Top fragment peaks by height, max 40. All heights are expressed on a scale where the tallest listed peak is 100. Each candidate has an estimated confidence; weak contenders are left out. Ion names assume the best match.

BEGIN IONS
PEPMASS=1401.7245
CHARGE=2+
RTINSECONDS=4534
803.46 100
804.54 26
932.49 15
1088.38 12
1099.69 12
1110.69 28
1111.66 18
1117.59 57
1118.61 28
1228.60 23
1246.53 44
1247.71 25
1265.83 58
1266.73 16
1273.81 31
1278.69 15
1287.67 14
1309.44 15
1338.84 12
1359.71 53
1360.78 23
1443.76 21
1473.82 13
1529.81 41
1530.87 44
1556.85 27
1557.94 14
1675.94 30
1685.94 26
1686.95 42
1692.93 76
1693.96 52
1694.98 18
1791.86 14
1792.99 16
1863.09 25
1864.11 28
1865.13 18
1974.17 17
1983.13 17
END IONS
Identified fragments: y8 at 803.46 | y9 +E at 932.49 | y11 +GK at 1117.59 | y12 +E at 1246.53 | y13 +I at 1359.71 | y15 +GL at 1529.81 | y16 +Y at 1692.93 | y17 +V at 1791.86 | y18 +A at 1863.09 | y21^2 +ALQ at 1088.38 | y24^2 +PEE at 1265.83 | y25^2 +S at 1309.44 | b11 at 1110.69 | b12 +Y at 1273.81 | b14 +GL at 1443.76 | b15 +I at 1556.85 | b16 +E at 1685.94 | y11-18 at 1099.69 | y12-18 at 1228.60 | y8 M+1 at 804.54 | b11 M+1 at 1111.66 | y11 M+1 at 1118.61 | y12 M+1 at 1247.71 | y13 M+1 at 1360.78 | y15 M+1 at 1530.87 | b15 M+1 at 1557.94 | y16 M+1 at 1693.96 | y17 M+1 at 1792.99 | y18 M+1 at 1864.11
Likeliest peptide: GKSPEEALQAVYGLIEGKEPSNVGTTK (probable, 90%)
Modifications: none | Elemental formula: C122H200N32O43 | Mass error: -3.7 ppm | Intensity explained: 82% | Backbone bonds with an ion: 12 of 26 | Protein: Tubulin polymerization promoting protein family member 2 (TPPP2, A0A8V0YA00) | Residues: 83-109 | Taxon: Gallus gallus | Observed mass: 2801.434 Da

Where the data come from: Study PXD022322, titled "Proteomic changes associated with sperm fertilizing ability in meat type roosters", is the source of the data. Material from Gallus gallus was analysed. The peptides come from proteins digested with trypsin. Measurements were performed with LTQ Orbitrap Velos as the instrument. Fragments were measured at unit resolution, so match them within 0.5 m/z.